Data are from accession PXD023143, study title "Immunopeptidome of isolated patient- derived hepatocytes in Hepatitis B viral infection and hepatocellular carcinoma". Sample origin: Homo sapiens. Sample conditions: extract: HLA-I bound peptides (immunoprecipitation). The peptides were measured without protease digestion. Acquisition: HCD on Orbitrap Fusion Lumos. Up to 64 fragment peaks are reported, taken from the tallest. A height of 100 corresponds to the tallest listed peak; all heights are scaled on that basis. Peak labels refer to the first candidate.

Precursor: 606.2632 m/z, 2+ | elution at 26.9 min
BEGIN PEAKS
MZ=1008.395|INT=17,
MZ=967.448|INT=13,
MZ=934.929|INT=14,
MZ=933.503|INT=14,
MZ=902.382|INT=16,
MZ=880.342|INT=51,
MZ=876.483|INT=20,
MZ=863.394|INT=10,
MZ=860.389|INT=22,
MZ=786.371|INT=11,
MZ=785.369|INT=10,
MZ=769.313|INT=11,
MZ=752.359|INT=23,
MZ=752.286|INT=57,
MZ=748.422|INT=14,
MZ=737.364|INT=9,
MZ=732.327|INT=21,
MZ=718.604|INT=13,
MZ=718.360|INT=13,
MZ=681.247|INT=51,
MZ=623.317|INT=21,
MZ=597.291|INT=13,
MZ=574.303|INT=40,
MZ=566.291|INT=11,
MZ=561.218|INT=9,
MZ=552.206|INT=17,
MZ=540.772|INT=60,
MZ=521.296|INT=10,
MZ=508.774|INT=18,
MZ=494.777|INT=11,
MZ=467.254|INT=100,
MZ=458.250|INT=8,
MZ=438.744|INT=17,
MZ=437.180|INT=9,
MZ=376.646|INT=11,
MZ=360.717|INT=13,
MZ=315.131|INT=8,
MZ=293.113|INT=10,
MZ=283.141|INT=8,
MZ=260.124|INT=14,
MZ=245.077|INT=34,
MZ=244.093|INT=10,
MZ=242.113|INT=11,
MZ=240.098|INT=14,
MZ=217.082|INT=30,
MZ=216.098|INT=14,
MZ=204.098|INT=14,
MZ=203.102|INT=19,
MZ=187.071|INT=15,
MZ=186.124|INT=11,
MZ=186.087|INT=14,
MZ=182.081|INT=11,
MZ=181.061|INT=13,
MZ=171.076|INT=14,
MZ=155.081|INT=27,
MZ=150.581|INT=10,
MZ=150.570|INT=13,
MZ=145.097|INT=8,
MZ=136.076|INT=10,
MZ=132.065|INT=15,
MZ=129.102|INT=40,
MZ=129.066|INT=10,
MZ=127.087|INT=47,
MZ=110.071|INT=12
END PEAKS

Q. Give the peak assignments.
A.
m/z 182.081: y1+ +Y
m/z 566.291: y4+ +KQQ
m/z 623.317: y5+ +G
m/z 752.359: y6+ +E
m/z 967.448: y8+ +SQ
m/z 245.077: b2+ +DE
m/z 902.382: b8+
m/z 293.113: y2-NH3+
m/z 863.394: y7-NH3+
m/z 217.082: a2+
m/z 136.076: imm Y

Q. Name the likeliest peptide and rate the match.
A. DESQEGKQQY, almost certain, 99%

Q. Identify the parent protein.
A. Succinate dehydrogenase [ubiquinone] iron-sulfur subunit, mitochondrial (SDHB, P21912), residues 161 to 170.

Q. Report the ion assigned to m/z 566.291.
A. mz=566.291; ion=y4+; description=the last 4 residues (KQQY), charge 1+

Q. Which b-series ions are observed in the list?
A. b2 and b8.

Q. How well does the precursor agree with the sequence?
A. The error is +1.4 ppm relative to the theoretical m/z of 606.2624.